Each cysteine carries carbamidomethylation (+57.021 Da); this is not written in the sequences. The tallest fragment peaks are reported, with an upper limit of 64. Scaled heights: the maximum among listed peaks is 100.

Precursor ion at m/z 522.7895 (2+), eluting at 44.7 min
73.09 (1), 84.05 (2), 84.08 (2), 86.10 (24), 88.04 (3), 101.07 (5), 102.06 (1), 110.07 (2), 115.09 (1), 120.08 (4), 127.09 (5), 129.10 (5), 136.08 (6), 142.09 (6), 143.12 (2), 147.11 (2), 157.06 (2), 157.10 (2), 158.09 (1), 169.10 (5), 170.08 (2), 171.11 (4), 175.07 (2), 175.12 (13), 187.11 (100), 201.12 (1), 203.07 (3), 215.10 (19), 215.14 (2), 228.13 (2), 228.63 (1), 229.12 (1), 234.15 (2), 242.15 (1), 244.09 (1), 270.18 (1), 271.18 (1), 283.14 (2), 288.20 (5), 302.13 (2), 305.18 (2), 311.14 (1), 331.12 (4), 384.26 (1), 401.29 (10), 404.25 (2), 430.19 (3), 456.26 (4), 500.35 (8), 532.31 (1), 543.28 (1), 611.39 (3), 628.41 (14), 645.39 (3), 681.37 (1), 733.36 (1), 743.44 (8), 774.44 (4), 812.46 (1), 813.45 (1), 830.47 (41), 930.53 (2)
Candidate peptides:
1) DVSDQVLLR, 99%
PTMs: none | Calculated monoisotopic mass: 1043.5611 Da | Precursor mass error: +3.2 ppm | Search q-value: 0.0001 | Source protein: ATP-dependent 6-phosphofructokinase (pfkA, Q1D577) | Location: 92-100 | Organism: Myxococcus xanthus | Observed mass: 1043.564 Da | Order taken from the database: D1-V2
Marked peaks: imm Q-17 84.05, imm L/I 86.10, a1 88.04, imm Q 101.07, y1-17 158.09, internal SD-28 175.07, y1 175.12, a2 187.11, internal SD 203.07, b2 215.10, internal QV 228.13, internal DQ 244.09, y2-17 271.18, y2 288.20, b3 302.13, internal SDQ 331.12, y3-17 384.26, y3 401.29, internal VSDQ 430.19, y4 500.35, y5-17 611.39, y5 628.41, y6 743.44, y7-18 812.46, y7-17 813.45, y7 830.47

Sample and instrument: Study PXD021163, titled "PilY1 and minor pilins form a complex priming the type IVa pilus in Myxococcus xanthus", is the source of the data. The sample was sourced from Myxococcus xanthus DK 1622. Sample conditions: strain: DK1622 derivative. Cleavage enzyme: trypsin. The mass spectrometer used for acquisition was Q Exactive.